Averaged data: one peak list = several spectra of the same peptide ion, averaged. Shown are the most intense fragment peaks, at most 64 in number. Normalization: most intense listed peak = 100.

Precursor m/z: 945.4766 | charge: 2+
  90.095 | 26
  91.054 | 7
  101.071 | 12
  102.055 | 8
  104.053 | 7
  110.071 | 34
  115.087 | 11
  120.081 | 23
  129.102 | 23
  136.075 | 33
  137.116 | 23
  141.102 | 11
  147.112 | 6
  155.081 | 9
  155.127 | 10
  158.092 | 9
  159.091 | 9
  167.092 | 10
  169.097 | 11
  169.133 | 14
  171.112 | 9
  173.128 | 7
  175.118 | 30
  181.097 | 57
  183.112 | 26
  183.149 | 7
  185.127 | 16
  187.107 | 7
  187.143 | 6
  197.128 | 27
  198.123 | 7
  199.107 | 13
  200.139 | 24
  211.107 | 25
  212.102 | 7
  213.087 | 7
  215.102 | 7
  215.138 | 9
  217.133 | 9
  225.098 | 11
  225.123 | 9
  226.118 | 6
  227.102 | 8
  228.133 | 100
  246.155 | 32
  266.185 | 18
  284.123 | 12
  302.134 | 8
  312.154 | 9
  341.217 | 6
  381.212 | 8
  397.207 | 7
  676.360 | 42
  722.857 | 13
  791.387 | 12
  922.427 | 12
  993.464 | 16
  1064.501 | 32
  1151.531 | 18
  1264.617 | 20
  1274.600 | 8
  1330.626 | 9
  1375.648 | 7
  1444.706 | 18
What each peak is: 175.118 (y1), 246.155 (y2), 676.360 (y6), 791.387 (y7), 922.427 (y8), 993.464 (y9), 1064.501 (y10), 1151.531 (y11), 1264.617 (y12), 228.133 (b2), 341.217 (b3), 158.092 (y1-NH3), 211.107 (b2-NH3), 200.139 (a2), 284.123 (int(TEA-H2O)), 302.134 (int(TEA)), 102.055 (imm. E), 104.053 (imm. M)
Putative IDs:
* LNIPM[+57.0215]LSAAMDTVTEAR	0.99
Monoisotopic mass: 1888.9387 Da | Organism: Escherichia coli | Stretches of unproven order: L1-N2, P4-M5, T12-E15

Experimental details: Origin (species): Escherichia coli. The data were collected using HCD fragmentation.